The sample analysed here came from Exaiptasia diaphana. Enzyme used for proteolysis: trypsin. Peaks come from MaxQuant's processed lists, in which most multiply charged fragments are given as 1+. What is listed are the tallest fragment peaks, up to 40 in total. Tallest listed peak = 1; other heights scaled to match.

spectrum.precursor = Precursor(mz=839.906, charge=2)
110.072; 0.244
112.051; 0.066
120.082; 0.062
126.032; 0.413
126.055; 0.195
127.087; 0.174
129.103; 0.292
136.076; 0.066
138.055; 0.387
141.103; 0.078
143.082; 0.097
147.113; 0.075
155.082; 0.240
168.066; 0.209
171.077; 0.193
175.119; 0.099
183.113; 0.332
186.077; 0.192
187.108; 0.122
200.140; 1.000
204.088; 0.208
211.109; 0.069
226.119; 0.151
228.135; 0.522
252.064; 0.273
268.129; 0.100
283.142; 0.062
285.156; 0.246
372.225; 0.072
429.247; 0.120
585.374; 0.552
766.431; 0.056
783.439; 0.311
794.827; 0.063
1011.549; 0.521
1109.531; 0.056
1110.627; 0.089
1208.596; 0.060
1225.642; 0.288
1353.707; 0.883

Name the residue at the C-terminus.
K, lysine.

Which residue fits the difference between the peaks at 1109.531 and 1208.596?
Subtraction gives 99.065, which matches the residue mass of valine (V) (99.068).

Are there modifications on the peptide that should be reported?
Yes, modified as follows: phosphorylation on S10.

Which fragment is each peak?
147.113: y1 | 585.374: y6 | 1109.531: y10 | 1208.596: y11 | 228.135: b2 | 285.156: b3 | 129.103: y1-H2O | 783.439: y8-H3PO4 | 1011.549: y10-H3PO4 | 1110.627: y11-H3PO4 | 1225.642: y12-H3PO4 | 1353.707: y14-H3PO4 | 211.109: b2-NH3 | 268.129: b3-NH3 | 200.140: a2 | 127.087: internal PG-CO | 155.082: internal PG

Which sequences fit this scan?
NIGADVDIES[Phospho]PGGKVK 99%